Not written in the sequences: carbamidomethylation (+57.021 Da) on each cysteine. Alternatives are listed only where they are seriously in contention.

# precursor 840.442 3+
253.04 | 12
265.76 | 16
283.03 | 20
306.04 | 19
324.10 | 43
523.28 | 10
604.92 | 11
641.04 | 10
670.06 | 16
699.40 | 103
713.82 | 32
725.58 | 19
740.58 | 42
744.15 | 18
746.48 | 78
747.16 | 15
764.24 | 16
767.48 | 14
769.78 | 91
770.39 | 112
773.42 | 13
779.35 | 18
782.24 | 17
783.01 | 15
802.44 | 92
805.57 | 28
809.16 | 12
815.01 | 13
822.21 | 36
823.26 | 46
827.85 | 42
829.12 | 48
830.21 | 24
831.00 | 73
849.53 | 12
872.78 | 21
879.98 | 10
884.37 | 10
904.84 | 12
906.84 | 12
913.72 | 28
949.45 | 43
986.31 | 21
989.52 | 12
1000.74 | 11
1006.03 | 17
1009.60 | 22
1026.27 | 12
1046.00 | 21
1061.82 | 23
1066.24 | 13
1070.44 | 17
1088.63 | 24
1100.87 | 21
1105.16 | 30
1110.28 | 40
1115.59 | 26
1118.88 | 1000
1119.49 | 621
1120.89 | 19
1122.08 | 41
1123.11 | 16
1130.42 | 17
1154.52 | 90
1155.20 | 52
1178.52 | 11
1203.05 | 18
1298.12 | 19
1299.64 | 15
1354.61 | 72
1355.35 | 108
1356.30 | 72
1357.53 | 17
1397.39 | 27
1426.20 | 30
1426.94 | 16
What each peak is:
y9+: 1115.59
y12++ +PGK: 699.40
y17++: 949.45
y20++ +PEI: 1118.88
y20+++: 746.48
y21++ +A: 1154.52
y21+++: 770.39
y22+++ +P: 802.44
b8+: 822.21
b19++: 1009.60
Best hit: NPAPEIAENGEPGKELELELELK (0.99)
Share of listed intensity explained: 41%
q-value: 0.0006
From protein: GTPase Obg (obg, A0A2T5IKC8)
Position in protein: 136-158
Organism: Trichococcus patagoniensis
Precursor neutral mass: 2518.304 Da

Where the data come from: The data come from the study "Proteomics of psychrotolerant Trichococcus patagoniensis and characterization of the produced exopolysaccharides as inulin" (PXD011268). The analysed material came from Trichococcus patagoniensis. Cleavage enzyme: trypsin. How were the spectra acquired? On LTQ Orbitrap, using CID. Fragments were measured at unit resolution, so match them within 0.5 m/z.